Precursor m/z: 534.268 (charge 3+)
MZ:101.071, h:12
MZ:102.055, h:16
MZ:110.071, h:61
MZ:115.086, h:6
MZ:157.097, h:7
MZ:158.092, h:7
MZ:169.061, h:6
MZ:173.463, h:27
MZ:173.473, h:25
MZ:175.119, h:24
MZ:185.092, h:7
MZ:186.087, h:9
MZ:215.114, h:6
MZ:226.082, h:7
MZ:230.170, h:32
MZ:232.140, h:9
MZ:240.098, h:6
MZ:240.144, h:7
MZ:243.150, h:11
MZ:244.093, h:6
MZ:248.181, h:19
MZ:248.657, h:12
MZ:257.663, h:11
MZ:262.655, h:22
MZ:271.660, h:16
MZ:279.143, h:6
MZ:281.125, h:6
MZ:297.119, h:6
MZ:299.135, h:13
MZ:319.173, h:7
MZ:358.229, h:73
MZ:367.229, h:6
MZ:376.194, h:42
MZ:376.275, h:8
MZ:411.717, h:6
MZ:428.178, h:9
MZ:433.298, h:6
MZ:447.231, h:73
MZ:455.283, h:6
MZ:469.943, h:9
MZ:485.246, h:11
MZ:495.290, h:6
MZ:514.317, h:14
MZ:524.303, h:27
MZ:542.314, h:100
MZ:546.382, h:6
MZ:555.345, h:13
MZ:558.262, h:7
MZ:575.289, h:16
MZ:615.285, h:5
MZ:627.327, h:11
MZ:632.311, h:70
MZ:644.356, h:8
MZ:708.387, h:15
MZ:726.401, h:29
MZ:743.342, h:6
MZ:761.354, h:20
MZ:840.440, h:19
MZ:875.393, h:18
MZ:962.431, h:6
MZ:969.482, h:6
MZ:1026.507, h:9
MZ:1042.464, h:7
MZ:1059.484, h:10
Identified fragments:
175.119: y1
232.140: y2
319.173: y3
376.194: y4
447.231: y5
575.289: y6
632.311: y7
761.354: y8
875.393: y9
962.431: y10
1059.484: y11
358.229: b1
455.283: b2
542.314: b3
726.401: b5
840.440: b6
969.482: b7
1026.507: b8
158.092: y1-NH3
215.114: y2-NH3
558.262: y6-NH3
279.143: y6-H2O++
615.285: y7-NH3
743.342: y8-H2O
1042.464: y11-NH3
524.303: b3-H2O
708.387: b5-H2O
514.317: a3
157.097: PS-CO internal
185.092: PS internal
186.087: GQ internal
226.082: NE-H2O internal
244.093: NE internal
281.125: PSN-H2O internal
299.135: PSN internal
428.178: PSNE internal
101.071: immonium Q
102.055: immonium E
230.170: intact tag
Putative peptide: [+229.1629]-QPSPSNEGQAGSGR
Confidence: firm
Chemical formula: C61[13C]4H106N21[15N]O25
Cleavages seen: 13 of 13
Source protein: Autophagy-related protein 13 (CTHT_0042310, G0SAH5)
Protein positions: 906-919
Organism: Chaetomium thermophilum
Neutral mass: 1599.782 Da
Order not shown by the fragments: none

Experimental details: The sample was obtained from Thermochaetoides thermophila. Recorded for this sample: strain: CGMCC 3.17990; material: mycelium; medium: CCM medium; time: 3 days growth; temperature: 30, 50 and 55 °C mixed in one TMT set; fraction: 2. Peptides were produced with trypsin as the protease. The peptide ions were fragmented by HCD; the mass spectrometer was Q Exactive Plus.